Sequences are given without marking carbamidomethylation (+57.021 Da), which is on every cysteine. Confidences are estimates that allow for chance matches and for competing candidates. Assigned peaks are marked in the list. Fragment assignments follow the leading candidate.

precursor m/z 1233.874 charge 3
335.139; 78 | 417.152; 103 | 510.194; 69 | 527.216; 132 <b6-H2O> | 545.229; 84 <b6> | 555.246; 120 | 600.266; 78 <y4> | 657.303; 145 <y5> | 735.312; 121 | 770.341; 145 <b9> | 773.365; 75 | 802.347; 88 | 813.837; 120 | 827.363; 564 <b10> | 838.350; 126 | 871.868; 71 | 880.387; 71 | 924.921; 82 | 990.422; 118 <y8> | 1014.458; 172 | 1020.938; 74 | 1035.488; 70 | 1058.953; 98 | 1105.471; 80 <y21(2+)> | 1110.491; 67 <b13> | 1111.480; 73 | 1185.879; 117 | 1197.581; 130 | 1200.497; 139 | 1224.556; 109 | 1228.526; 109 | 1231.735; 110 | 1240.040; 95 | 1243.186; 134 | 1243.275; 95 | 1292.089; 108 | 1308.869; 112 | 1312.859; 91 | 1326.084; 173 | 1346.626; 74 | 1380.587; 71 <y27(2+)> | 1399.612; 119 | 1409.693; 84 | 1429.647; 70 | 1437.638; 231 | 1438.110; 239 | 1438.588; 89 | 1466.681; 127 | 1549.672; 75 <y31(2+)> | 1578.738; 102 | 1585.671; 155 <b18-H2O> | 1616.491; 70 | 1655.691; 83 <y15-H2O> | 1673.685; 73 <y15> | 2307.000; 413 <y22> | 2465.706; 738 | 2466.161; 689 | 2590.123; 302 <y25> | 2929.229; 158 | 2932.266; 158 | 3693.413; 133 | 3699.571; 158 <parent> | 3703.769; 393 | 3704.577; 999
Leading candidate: GSQGSQGPAGP[Oxidation]P[Oxidation]GP[Oxidation]P[Oxidation]GPP[Oxidation]GPP[Oxidation]GVSGGGYDFGFEGDFYR
Confidence in the match: very low
Next best: GSQGSQGPAGP[Oxidation]P[Oxidation]GPP[Oxidation]GP[Oxidation]P[Oxidation]GPP[Oxidation]GVSGGGYDFGFEGDFYR - very low
Too few site-determining ions to place the modification firmly.
Observed mass: 3698.600 Da

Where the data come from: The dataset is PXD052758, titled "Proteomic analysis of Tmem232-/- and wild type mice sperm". The biological source of the sample is Mus musculus. Recorded for this sample: material: sperm from caudal epididymis; time: 8 weeks old; multiplexed genotypes: Tmem232 knockout and wild type. Digestion enzyme: trypsin. These spectra were measured on timsTOF Pro. Note that fragments of known charge are reported as if singly charged.